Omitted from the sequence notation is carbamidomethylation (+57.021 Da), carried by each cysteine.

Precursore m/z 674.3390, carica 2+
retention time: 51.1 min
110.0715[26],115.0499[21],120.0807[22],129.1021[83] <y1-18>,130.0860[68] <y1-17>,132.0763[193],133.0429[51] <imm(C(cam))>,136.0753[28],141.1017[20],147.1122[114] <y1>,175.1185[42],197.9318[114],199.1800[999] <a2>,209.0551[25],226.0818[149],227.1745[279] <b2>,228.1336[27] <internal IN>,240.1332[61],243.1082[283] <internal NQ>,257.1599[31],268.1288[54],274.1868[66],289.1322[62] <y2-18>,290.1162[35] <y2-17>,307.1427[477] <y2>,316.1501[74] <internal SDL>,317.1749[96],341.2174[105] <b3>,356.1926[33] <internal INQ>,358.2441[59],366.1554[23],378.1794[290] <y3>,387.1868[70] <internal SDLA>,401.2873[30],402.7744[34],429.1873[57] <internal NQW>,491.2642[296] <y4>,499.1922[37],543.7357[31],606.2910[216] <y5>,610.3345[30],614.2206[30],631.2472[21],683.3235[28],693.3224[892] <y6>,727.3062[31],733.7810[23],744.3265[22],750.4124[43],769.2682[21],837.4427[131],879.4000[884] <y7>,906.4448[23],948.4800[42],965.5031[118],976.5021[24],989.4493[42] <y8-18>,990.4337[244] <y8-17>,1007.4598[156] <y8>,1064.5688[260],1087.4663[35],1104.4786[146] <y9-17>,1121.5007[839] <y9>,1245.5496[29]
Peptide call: LINQWSDLACK, probability 99%
Formula: C59H94N16O18S | Calculated monoisotopic mass: 1346.6653 Da | Error: -1.4 ppm | Bond coverage: 9 of 10 | Protein match: T-complex protein 1 subunit gamma (A0A3Q0KEY1) | Residues: 165-175 | Precursor neutral mass: 1346.663 Da

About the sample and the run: The sample was taken from Schistosoma mansoni. Digested with trypsin. Instrument used: Q Exactive HF.